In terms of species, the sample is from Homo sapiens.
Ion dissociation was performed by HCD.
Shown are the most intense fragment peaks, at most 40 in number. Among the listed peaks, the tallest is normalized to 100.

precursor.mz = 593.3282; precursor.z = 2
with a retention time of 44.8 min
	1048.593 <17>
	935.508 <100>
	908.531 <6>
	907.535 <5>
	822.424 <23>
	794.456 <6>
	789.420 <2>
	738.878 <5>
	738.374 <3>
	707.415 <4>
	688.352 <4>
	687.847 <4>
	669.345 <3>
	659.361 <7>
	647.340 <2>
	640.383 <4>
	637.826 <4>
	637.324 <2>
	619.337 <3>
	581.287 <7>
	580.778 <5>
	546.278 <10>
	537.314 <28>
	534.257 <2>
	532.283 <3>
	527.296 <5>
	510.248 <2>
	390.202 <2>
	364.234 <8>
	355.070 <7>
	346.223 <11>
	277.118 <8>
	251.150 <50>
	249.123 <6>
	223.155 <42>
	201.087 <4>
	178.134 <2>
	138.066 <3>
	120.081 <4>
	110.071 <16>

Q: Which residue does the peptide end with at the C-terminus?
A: That is arginine (R).

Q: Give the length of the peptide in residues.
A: 9 residues long.

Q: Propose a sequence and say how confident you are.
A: {"HILYIWQGR": "very strong"}

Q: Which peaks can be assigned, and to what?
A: 110.071 Imm-H; 223.155 a2; 251.150 b2; 346.223 b3-H2O; 364.234 b3; 527.296 b4; 546.278 y4; 640.383 b5; 659.361 y5; 822.424 y6; 935.508 y7; 1048.593 y8

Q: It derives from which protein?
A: Advillin (AVIL, O75366), residues 438 to 446.

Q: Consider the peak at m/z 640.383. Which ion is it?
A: m/z: 640.383 | Ion: b5 | Description: the first 5 residues (HILYI), charge 1+

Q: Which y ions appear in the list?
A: y4, y5, y6, y7 and y8.